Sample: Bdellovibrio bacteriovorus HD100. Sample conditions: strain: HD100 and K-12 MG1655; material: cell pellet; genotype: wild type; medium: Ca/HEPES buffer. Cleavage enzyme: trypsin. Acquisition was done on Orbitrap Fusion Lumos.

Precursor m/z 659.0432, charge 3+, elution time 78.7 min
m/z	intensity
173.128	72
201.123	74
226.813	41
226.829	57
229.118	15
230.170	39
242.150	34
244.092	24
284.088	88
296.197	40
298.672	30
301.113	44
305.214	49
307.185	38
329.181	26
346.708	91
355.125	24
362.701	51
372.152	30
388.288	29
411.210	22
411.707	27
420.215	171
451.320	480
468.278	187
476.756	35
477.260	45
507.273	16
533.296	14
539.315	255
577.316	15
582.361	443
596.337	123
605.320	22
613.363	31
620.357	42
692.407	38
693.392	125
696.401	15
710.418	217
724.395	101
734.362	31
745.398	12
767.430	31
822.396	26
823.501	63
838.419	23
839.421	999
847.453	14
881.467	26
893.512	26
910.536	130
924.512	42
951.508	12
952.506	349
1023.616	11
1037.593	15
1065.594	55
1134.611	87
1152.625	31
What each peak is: y(1) (451.320); y(2) (582.361); y(3) (710.418); y(4) (823.501); y(5) (910.536); y(6) (1023.616); b(1) (468.278); b(2) (539.315); b(3) (596.337); b(4) (724.395); b(5) (839.421); b(6) (952.506); b(7) (1065.594); b(8) (1152.625); y(3)-18 (692.407); y(3)-17 (693.392); y(5)-17 (893.512); b(5)-17 (822.396); b(8)-18 (1134.611); a(4) (696.401); a(6) (924.512); a(7) (1037.593); IS-28 internal (173.128); IS internal (201.123); DL internal (229.118); LQ internal (242.150); QD internal (244.092); GQD internal (301.113); SLQ internal (329.181); AGQD internal (372.152); tag ion (305.214)
Rank 1: [TMTpro]-YAGQDLISLQMK[TMTpro]
Confidence: secure, 99%
Not ruled out: none
Modifications: a TMTpro tag on the N-terminus and a TMTpro tag on K12
Chemical formula: C76[13C]14H149N17[15N]4O25S
Explained intensity: 79%
Bond coverage: 11 of 11
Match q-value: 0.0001
Observed mass: 1974.108 Da
Residues whose order the peaks leave open: none